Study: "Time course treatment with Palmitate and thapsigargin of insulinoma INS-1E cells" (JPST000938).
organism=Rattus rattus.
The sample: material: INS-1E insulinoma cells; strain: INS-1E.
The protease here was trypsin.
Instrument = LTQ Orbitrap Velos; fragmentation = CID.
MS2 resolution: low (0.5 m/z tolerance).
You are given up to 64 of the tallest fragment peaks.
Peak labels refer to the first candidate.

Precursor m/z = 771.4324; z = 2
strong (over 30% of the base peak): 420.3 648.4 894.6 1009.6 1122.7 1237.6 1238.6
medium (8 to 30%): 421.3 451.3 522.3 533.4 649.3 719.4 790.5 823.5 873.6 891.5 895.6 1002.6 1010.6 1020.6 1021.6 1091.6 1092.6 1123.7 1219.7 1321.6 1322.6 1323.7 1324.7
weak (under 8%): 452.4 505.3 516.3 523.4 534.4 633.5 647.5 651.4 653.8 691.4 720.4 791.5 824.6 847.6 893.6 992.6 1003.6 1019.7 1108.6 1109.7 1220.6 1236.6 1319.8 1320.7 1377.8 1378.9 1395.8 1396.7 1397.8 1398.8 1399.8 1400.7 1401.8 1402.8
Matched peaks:
  451.3 y1 +K(+304.21)
  522.3 y2 +A
  651.4 y3 +E
  823.5 y5 +AT
  894.6 y6 +A
  1009.6 y7 +D
  1122.7 y8 +I
  420.3 b1 +(+304.21)-D
  533.4 b2 +I
  648.4 b3 +D
  719.4 b4 +A
  790.5 b5 +A
  891.5 b6 +T
  1020.6 b7 +E
  1091.6 b8 +A
  633.5 y3-H2O
  516.3 b2-NH3
  1002.6 b7-H2O
  691.4 a4
  421.3 b1 isotope
  452.4 y1 isotope
  523.4 y2 isotope
  534.4 b2 isotope
  649.3 b3 isotope
  720.4 b4 isotope
  791.5 b5 isotope
  824.6 y5 isotope
  895.6 y6 isotope
  1003.6 b7-H2O isotope
  1010.6 y7 isotope
  1021.6 b7 isotope
  1092.6 b8 isotope
  1123.7 y8 isotope
Interpretation: (+304.21)-DIDAATEAK(+304.21) (prob. 99%)
Mods: an iTRAQ 8-plex tag on the N-terminus and an iTRAQ 8-plex tag on K9; Formula: C52[13C]14H112N16[15N]2O23; Theoretical neutral mass: 1540.8558 Da; Precursor error: -3.6 ppm; Share of listed intensity explained: 66%; Bonds covered: 8 of 8; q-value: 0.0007; Protein: Oxysterol-binding protein (Osbpl9, A0A8I6ANM6); Protein positions: 703-711; Neutral mass: 1540.850 Da; Residues the ladder does not order: none